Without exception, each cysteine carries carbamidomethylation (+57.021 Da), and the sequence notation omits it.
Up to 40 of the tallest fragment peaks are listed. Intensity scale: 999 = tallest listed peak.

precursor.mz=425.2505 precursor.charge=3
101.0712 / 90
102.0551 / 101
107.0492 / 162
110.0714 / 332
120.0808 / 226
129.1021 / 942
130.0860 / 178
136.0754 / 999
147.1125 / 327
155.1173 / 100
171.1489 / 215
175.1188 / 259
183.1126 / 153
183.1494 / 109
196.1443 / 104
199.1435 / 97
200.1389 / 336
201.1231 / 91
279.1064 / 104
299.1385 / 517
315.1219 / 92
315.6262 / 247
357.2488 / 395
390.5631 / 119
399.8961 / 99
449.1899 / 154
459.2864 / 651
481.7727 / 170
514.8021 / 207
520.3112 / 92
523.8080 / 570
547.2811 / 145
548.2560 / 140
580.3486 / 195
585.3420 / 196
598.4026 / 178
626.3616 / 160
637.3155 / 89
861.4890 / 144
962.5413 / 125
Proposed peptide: NLEYRPVKVR (prob. 99%)
Mods: none | Calculated monoisotopic mass: 1272.7303 Da | Cleavages seen: 5 of 9 | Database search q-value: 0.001 | Measured neutral mass: 1272.730 Da | Order not shown by the fragments: Y4-R5, P6-V9
Fragment assignments:
101.0712 / 90 "?"
102.0551 / 101 "E immonium"
107.0492 / 162 "?"
110.0714 / 332 "?"
120.0808 / 226 "?"
129.1021 / 942 "?"
130.0860 / 178 "?"
136.0754 / 999 "Y immonium"
147.1125 / 327 "?"
155.1173 / 100 "?"
171.1489 / 215 "?"
175.1188 / 259 "y1"
183.1126 / 153 "?"
183.1494 / 109 "?"
196.1443 / 104 "?"
199.1435 / 97 "?"
200.1389 / 336 "a2"
201.1231 / 91 "?"
279.1064 / 104 "?"
299.1385 / 517 "?"
315.1219 / 92 "?"
315.6262 / 247 "?"
357.2488 / 395 "?"
390.5631 / 119 "?"
399.8961 / 99 "?"
449.1899 / 154 "?"
459.2864 / 651 "y7^2+"
481.7727 / 170 "?"
514.8021 / 207 "y8-H2O^2+"
520.3112 / 92 "?"
523.8080 / 570 "y8^2+"
547.2811 / 145 "?"
548.2560 / 140 "?"
580.3486 / 195 "y9^2+"
585.3420 / 196 "?"
598.4026 / 178 "y5"
626.3616 / 160 "?"
637.3155 / 89 "?"
861.4890 / 144 "?"
962.5413 / 125 "?"

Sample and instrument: This sample is of Homo sapiens origin. Sample conditions: material: right atrium biopsy; clinical group: mitral valve regurgitation; fraction: 3. Proteolytic enzyme: trypsin. Acquisition details: instrument Q Exactive, fragmentation HCD.